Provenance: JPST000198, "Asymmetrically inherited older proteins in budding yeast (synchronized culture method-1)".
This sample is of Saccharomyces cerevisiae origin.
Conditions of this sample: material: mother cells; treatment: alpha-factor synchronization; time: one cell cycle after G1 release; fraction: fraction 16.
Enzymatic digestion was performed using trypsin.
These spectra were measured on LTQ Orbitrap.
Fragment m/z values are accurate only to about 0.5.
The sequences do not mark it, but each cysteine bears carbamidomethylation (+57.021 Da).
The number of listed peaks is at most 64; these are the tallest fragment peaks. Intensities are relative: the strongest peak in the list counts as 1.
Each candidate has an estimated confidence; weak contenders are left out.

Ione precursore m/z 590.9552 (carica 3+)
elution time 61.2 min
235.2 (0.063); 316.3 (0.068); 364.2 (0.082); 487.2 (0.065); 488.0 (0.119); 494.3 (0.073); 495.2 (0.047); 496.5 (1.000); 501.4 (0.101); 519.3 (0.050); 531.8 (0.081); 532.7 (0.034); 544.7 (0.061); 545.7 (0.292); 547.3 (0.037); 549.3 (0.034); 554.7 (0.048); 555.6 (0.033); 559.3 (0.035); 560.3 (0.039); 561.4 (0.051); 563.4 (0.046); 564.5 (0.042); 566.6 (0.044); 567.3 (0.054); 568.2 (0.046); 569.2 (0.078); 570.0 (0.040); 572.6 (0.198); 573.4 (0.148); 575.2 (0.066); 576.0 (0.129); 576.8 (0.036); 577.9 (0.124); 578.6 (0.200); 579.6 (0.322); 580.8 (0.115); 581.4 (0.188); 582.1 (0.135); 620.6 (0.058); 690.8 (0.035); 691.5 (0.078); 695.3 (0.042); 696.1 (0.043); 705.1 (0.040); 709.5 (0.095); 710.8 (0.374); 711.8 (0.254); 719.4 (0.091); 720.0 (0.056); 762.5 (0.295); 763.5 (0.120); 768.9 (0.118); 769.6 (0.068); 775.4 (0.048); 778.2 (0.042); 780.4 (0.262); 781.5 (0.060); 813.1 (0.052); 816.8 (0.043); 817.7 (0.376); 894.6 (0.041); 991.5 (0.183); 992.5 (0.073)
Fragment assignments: 235.2 [b2] | 316.3 [b3-H2O] | 496.5 [y8(2+) or b9(2+)] | 531.8 [y9(2+)] | 545.7 [y14(3+)] | 691.5 [b6-H2O] | 709.5 [b6] | 710.8 [y12-NH3(2+) or y12-H2O(2+)] | 719.4 [y12(2+)] | 762.5 [b7-H2O or y6-H2O] | 768.9 [y13(2+)] | 780.4 [y6 or b7] | 817.7 [y14(2+)] | 991.5 [y8 or b9]
Potential peptides: {"HPVFDIAPNCLHCGK(+6)": "99%"}
Mods: a heavy SILAC label on K15 | Calculated monoisotopic mass: 1769.8437 Da | Bond coverage: 4 of 14 | Source protein: RQC trigger complex subunit RQT4 (RQT4, P36119) | Organism: Saccharomyces cerevisiae | Neutral mass: 1769.844 Da | Order not fixed by the main ion series: F4-I6, A7-K15